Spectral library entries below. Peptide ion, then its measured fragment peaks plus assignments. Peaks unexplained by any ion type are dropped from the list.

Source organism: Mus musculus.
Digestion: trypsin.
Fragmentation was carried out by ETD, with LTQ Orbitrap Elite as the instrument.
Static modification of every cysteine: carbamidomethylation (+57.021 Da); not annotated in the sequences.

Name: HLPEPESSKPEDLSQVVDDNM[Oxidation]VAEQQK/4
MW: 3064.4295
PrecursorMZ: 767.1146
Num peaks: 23
155.093 35 c(1)
259.153 100 z(2)
365.227 22 c(3)
387.210 79 z(3)
516.258 35 z(4)
587.292 44 z(5)
591.323 34 c(5)
686.355 30 z(6)
720.367 41 c(6)
807.398 48 c(7)
833.401 20 z(7)
894.433 58 c(8)
945.471 30 c(17)++
947.442 21 z(8)
1087.021 34 z(19)++
1117.521 27 c(20)++
1130.527 41 z(20)++
1174.042 21 z(21)++
1191.037 21 c(21)++
1276.110 22 c(23)++
1340.619 35 c(24)++
1404.660 70 c(25)++
1503.675 24 z(13)
Estimated confidence: secure, 99%

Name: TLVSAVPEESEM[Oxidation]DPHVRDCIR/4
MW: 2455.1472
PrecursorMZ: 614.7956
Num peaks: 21
159.101 100 z(1)
331.236 33 c(3)
418.266 56 c(4)
489.304 26 c(5)
547.242 95 z(4)
576.283 19 z(9)++
649.801 23 z(10)++
685.429 22 c(7)
757.834 35 z(12)++
822.359 71 z(13)++
886.889 21 z(14)++
943.507 42 c(9)
955.971 78 c(17)++
984.934 32 z(16)++
1013.482 84 c(18)++
1020.454 53 z(17)++
1030.546 15 c(10)
1150.053 64 c(20)++
1159.566 23 c(11)
1306.594 19 c(12)
1644.715 26 z(13)+H
Estimated confidence: secure, 99%

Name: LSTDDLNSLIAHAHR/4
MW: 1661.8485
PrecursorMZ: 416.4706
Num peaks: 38
159.101 44 z(1)
218.151 11 c(2)
252.632 14 z(4)++
288.151 13 z(5)++
296.160 27 z(2)
319.199 20 c(3)
344.693 24 z(6)++
367.197 39 z(3)
383.217 16 y(3)
401.235 100 z(7)++
434.226 91 c(4)
444.752 41 z(8)++
504.256 13 z(4)
558.316 37 z(10)++
575.295 17 z(5)
615.829 72 z(11)++
649.344 25 c(12)++
662.338 24 c(6)
673.343 20 z(12)++
684.862 25 c(13)++
688.380 13 z(6)
689.385 13 z(6)+H
723.870 18 z(13)++
753.391 74 c(14)++
767.383 39 z(14)++
776.381 44 c(7)
802.476 54 z(7)+H
863.413 99 c(8)
888.497 19 z(8)
889.502 30 z(8)+H
976.499 24 c(9)
1002.544 30 z(9)
1018.559 14 y(9)
1089.580 13 c(10)
1160.624 14 c(11)
1231.658 39 z(11)+H
1346.685 9 z(12)+H
1534.771 12 z(14)+H
Estimated confidence: secure, 99%

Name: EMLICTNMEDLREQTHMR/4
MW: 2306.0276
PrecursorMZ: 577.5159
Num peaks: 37
159.101 56 z(1)
175.120 11 y(1)
278.118 44 c(2)
290.142 40 z(2)
306.161 8 y(2)
391.203 22 c(3)
427.201 25 z(3)
471.230 6 z(7)++
504.290 8 c(4)
527.774 17 z(8)++
528.251 29 z(4)
585.286 100 z(9)++
649.806 25 z(10)++
656.307 36 z(5)
664.317 35 c(5)
715.328 28 z(11)++
785.350 86 z(6)
801.369 6 y(6)
822.875 31 z(13)++
826.880 30 c(13)++
879.410 29 c(7)
890.909 16 c(14)++
959.433 18 z(15)++
1009.963 41 c(16)++
1010.459 61 c(8)
1015.975 32 z(16)++
1055.545 7 z(8)+H
1075.481 53 c(17)++
1170.569 51 z(9)+H
1254.522 13 c(10)
1299.615 11 z(10)+H
1367.615 8 c(11)
1430.658 14 z(11)+H
1523.709 9 c(12)
1524.719 16 c(12) isotope
1544.694 9 z(12)+H
1645.745 13 z(13)+H
Estimated confidence: secure, 99%

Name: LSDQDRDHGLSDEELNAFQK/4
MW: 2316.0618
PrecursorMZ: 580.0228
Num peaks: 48
131.093 10 z(1)
147.113 20 y(1)
218.150 21 c(2)
259.153 30 z(2)
333.178 29 c(3)
406.223 18 z(3)
461.237 55 c(4)
477.260 60 z(4)
492.727 10 c(8)++
521.240 21 c(9)++
576.264 49 c(5)
577.780 23 c(10)++
591.301 36 z(5)
607.326 18 y(5)
621.299 75 c(11)++
678.812 61 c(12)++
704.386 49 z(6)
730.000 12 c(19)+++
732.372 28 c(6)
736.351 40 z(13)++
736.855 46 z(13)++ isotope
743.332 59 c(13)++
793.860 19 z(14)++
794.366 31 z(14)++ isotope
807.854 45 c(14)++
833.427 41 z(7)
847.391 43 c(7)
864.400 28 c(15)++
864.896 40 c(15)++ isotope
871.915 43 z(15)++
921.419 49 c(16)++
929.432 49 z(16)++
956.931 15 c(17)++
962.474 49 z(8)
984.457 10 c(8)
993.462 21 z(17)++
1030.472 28 c(18)++
1041.480 14 c(9)
1050.985 22 z(18)++
1077.498 44 z(9)
1094.504 100 c(19)++
1164.523 9 z(10)
1165.537 12 z(10)+H
1277.618 16 z(11)
1472.697 15 z(13)+H
1487.707 10 y(13)
1858.851 10 z(16)+H
1986.921 9 z(17)+H
Estimated confidence: secure, 99%